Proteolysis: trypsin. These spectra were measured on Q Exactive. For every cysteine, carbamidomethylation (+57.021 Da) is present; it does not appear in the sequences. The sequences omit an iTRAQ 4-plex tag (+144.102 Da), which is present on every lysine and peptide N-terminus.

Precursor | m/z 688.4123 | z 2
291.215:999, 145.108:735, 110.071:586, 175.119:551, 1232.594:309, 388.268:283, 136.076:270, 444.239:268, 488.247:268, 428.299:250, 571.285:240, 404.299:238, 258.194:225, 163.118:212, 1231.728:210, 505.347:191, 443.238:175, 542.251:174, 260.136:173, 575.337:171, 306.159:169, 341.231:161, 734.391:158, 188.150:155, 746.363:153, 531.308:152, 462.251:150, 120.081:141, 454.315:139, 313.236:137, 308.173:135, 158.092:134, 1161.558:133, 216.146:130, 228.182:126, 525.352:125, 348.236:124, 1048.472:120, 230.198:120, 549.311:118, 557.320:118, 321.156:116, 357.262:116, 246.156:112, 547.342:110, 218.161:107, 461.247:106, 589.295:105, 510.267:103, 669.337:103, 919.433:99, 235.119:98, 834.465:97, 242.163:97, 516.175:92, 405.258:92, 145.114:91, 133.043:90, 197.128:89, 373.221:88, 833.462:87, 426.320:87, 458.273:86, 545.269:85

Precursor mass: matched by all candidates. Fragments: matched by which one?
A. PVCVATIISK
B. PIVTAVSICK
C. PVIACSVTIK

Choice C (PVIACSVTIK). How many b and y ions does each candidate match? 3 for A, 3 for B and 7 for C.

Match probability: 99%
Fragment assignments: 291.215 y1 | 145.108 intact tag | 404.299 y2 | 505.347 y3 | 341.231 b2 | 454.315 b3 | 313.236 a2 | 525.352 b4 | 242.163 b1 | 133.043 Imm-C(cam) | 833.462 y6-H2O | 426.320 a3